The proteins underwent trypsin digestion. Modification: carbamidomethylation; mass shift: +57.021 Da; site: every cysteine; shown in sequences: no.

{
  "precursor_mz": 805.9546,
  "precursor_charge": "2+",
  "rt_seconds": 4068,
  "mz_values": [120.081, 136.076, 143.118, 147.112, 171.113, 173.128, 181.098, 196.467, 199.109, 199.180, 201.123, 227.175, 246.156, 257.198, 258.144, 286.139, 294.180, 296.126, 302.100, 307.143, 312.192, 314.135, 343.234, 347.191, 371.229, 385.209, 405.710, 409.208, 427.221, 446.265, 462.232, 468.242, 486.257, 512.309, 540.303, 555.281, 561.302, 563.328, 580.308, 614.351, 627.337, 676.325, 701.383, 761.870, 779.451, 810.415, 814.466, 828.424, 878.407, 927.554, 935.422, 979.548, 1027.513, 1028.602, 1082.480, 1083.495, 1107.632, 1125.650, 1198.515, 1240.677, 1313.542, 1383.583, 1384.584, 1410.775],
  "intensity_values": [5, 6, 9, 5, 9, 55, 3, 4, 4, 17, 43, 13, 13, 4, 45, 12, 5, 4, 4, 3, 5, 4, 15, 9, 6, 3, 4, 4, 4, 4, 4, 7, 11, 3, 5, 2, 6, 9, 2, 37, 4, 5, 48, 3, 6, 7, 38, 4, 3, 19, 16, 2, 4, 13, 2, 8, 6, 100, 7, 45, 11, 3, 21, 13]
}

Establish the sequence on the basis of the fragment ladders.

The precursor at m/z 805.9546 with charge 2+ has a neutral mass of 1609.895 Da.

y-ion series, C-terminus onward, starting at 19.018 (water plus a proton):
y1 147.112: +128.094 = K
y3 347.191: +200.079 = tentatively A + E, order unknown
y4 446.265: +99.074 = V
y6 614.351: +168.086 = tentatively A + P, order unknown
y7 701.383: +87.032 = S
y8 814.466: +113.083 = L/I
y9 927.554: +113.088 = L/I
y10 1028.602: +101.048 = T
y11 1125.650: +97.048 = P
y12 1240.677: +115.027 = D
y14 1410.775: +170.098 = tentatively A + V, or G + L/I, order unknown
From the final y ion to the whole peptide (MH+): 200.13 = tentatively L/I + S, or T + V, order unknown

For the b series, read from the N-terminus and start from a proton (1.007):
b2 201.123: +200.116 = tentatively L/I + S, or T + V, order unknown
b3 258.144: +57.021 = G
b4 371.229: +113.085 = L/I
b5 486.257: +115.028 = D

That gives [200.116 Da]GLDPTLLS[168.086 Da]V[200.079 Da]K; these steps do not settle the rest. L is written for L/I.

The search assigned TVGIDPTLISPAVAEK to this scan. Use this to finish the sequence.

Gap 200.116 -> TV (200.116)
Gap 168.086 -> PA (168.090)
Gap 200.079 -> AE (200.080)
Its calculated mass is 1609.893 Da, and the precursor gives 1609.895.

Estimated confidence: 99%
Marked peaks:
143.118 → internal-GI-CO
147.112 → y(1)
171.113 → internal-GI
173.128 → a(2)
181.098 → internal-PT-H2O
199.109 → internal-PT
199.180 → internal-LI-CO
201.123 → b(2)
227.175 → internal-LI
258.144 → b(3)
286.139 → internal-GID
294.180 → internal-PTL-H2O
296.126 → internal-DPT-H2O
312.192 → internal-PTL
314.135 → internal-DPT
343.234 → a(4)
347.191 → y(3)
371.229 → b(4)
385.209 → internal-VGID
427.221 → internal-IDPT
446.265 → y(4)
468.242 → b(5)-H2O
486.257 → b(5)
512.309 → internal-PTLIS
563.328 → y(11)++
614.351 → y(6)
701.383 → y(7)
814.466 → y(8)
927.554 → y(9)
979.548 → b(10)-H2O
1028.602 → y(10)
1107.632 → y(11)-H2O
1125.650 → y(11)
1240.677 → y(12)
1410.775 → y(14)